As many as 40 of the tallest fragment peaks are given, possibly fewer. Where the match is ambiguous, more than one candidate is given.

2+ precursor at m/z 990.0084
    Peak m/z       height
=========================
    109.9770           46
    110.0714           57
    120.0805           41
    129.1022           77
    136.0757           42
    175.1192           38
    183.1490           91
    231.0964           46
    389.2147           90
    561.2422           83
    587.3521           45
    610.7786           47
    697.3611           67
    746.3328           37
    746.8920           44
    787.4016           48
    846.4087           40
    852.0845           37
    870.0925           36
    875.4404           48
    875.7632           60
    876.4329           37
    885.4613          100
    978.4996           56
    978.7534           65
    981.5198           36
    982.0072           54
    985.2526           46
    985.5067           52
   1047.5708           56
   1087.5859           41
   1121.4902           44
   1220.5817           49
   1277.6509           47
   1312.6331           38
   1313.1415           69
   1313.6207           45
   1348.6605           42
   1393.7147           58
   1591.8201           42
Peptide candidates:
1) LM[Oxidation]KEIGAWVDAFEQLGR (confidence 90%)
Modified residues: oxidation on M2
Molecular formula: C89H139N23O26S
Calculated monoisotopic mass: 1977.9982 Da
Cleavages seen: 4 of 16
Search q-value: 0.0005
Protein: Hyalurononglucosaminidase (Amuc_0052, B2ULA9)
Residues: 491-507
Organism: Akkermansia muciniphila
Residues whose order the peaks leave open: L1-K3, E4-I5, G6-A7, W8-G16
Assignments:
mz,ion
175.1192,y1 +R
1220.5817,y10
1348.6605,y12 +GA
389.2147,b3 +LM[Oxidation]K
787.4016,y14-NH3(2+)
120.0805,immonium F

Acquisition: The sample analysed here came from Akkermansia muciniphila ATCC BAA-835. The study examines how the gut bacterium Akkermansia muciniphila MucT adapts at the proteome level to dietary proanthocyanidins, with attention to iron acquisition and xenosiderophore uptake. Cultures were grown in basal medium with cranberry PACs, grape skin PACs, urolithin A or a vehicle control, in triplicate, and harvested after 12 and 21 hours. Experimental condition: strain: MucT (ATCC BAA-835); material: cells; medium: basal medium; treatment: vehicle control; time: 12 h. The peptides come from proteins digested with trypsin. The peptide ions were fragmented by HCD; the mass spectrometer was Orbitrap Exploris 480.